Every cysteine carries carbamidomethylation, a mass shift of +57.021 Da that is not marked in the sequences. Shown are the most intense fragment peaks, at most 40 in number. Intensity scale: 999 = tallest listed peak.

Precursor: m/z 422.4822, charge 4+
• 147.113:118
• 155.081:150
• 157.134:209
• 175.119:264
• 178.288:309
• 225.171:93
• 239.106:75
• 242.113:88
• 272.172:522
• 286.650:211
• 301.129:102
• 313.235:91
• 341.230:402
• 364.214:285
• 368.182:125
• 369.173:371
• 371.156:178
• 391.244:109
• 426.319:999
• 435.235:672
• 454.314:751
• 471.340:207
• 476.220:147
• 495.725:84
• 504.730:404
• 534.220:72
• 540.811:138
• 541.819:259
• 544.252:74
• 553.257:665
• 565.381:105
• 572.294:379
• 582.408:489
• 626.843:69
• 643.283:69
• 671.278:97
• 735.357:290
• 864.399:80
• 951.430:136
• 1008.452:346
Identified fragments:
m/z 426.32: a4
m/z 454.31: b4
m/z 435.24: y3
m/z 553.26: y9++
m/z 272.17: y2
m/z 582.41: b5
m/z 504.73: y8++
m/z 341.23: b3
m/z 572.29: y4
m/z 369.17: y9+++
m/z 1008.45: y8
m/z 735.36: y5
m/z 175.12: y1
m/z 286.65: y4++
m/z 371.16: internal-PGSE
m/z 155.08: internal-PG
m/z 476.22: y7++
m/z 951.43: y7
m/z 368.18: y5++
m/z 565.38: b5-NH3
m/z 301.13: internal-YH
m/z 671.28: internal-PGSEYH
m/z 313.24: a3
m/z 242.11: internal-PGS
m/z 495.73: y8-H2O++
m/z 864.40: y6
m/z 544.25: y9-H2O++
m/z 534.22: internal-PGSEY
m/z 626.84: b11++
Putative peptide: RLALKPGSEYHYPR - 0.99
Error: -0.3 ppm | Protein: Hydrogenase-2 operon protein HybA (hybA, P0AAJ9) | Species: Escherichia coli

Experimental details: Sample: Escherichia coli. The sample: run type: fraction series; strain: K12; material: affinity pull-down eluate from cell lysate; genotype: SPA-tagged rpoB; treatment: anti-FLAG pull-down, bait RpoB; extract: sulfo-SDA crosslinked tryptic peptides, peptide size exclusion fraction; fraction: SEC fraction 11. Digestion was done with trypsin. Spectra from Orbitrap Fusion Lumos.